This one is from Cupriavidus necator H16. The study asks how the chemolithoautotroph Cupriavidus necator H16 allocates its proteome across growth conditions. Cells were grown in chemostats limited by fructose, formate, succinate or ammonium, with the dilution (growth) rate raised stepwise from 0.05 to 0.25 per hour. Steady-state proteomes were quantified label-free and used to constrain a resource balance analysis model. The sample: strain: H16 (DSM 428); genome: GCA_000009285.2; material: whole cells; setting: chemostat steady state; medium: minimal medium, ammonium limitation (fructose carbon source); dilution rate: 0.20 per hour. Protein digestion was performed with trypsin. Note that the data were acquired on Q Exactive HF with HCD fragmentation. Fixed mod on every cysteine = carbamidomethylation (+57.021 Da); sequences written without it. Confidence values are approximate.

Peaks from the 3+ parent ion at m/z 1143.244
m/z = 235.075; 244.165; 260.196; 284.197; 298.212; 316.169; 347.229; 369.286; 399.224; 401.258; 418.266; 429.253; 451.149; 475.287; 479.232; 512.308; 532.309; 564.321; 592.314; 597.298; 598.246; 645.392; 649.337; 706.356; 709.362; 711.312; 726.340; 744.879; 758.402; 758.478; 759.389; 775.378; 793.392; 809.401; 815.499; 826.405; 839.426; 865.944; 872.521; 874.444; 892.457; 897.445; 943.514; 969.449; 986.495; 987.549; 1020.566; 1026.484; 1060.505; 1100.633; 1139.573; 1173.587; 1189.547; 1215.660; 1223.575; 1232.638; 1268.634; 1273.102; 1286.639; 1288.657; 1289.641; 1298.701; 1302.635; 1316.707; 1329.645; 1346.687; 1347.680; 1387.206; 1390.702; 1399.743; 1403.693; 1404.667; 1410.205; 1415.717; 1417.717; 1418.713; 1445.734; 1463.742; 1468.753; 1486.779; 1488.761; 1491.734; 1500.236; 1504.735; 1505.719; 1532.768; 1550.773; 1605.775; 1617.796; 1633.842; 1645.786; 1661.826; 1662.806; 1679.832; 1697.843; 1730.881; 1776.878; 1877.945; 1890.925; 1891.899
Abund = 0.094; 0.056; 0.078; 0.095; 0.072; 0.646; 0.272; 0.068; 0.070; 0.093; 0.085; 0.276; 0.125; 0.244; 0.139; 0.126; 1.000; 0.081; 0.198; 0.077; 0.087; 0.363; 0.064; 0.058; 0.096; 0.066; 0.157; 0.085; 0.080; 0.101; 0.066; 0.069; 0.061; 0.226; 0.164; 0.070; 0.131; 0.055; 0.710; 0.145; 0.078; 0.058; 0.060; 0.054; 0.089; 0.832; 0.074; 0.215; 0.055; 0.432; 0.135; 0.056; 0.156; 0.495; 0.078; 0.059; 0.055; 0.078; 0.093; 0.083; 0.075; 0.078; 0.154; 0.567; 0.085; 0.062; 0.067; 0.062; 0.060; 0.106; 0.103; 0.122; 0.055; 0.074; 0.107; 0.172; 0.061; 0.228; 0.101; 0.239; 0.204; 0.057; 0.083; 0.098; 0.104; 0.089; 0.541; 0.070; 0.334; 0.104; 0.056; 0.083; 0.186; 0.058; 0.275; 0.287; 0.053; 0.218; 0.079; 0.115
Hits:
* MAILYGGSVKPDNAAELFSM(+15.99)TDIDGGLIGGASLK (almost certain)
Theoretical neutral mass: 3426.7051 Da
Backbone bonds with an ion: 28 of 33
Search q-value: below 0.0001
Taxon: Cupriavidus necator
Neutral mass: 3426.710 Da
Order taken from the database: M1-I3, K10-D12, L33-K34
Explained peaks: y2 at 260.196 | y3 at 347.229 | y4 at 418.266 | y5 at 475.287 | y6 at 532.309 | y7 at 645.392 | y8 at 758.478 | y9 at 815.499 | y10 at 872.521 | y11 at 987.549 | y12 at 1100.633 | y13 at 1215.660 | y14 at 1316.707 | y15 at 1463.742 | y16 at 1550.773 | y17 at 1697.843 | y25²⁺ at 1268.634 | y29²⁺ at 1418.713 | y30²⁺ at 1500.236 | b3 at 316.169 | b4 at 429.253 | b5 at 592.314 | b6 at 649.337 | b7 at 706.356 | b8 at 793.392 | b9 at 892.457 | b12 at 1232.638 | b13 at 1346.687 | b14 at 1417.717 | b14²⁺ at 709.362 | b15 at 1488.761 | b15²⁺ at 744.879 | b16 at 1617.796 | b16²⁺ at 809.401 | b17 at 1730.881 | b17²⁺ at 865.944 | b18 at 1877.945 | b30²⁺ at 1505.719 | y14-H2O at 1298.701 | y15-CH4SO at 1399.743 | y15-H2O at 1445.734 | y16-CH4SO at 1486.779 | y16-H2O at 1532.768 | y17-CH4SO at 1633.842 | y17-H2O at 1679.832 | y29-NH3²⁺ at 1410.205 | y30-NH3²⁺ at 1491.734 | b8-H2O at 775.378 | b9-H2O at 874.444 | b13-NH3 at 1329.645 | a4 at 401.258 | a5 at 564.321 | internal-SM(+15.99) at 235.075 | internal-GLI at 284.197 | internal-AIL at 298.212 | internal-SM(+15.99)TD at 451.149 | internal-PDNAAE at 598.246 | b13 iso1 at 1347.680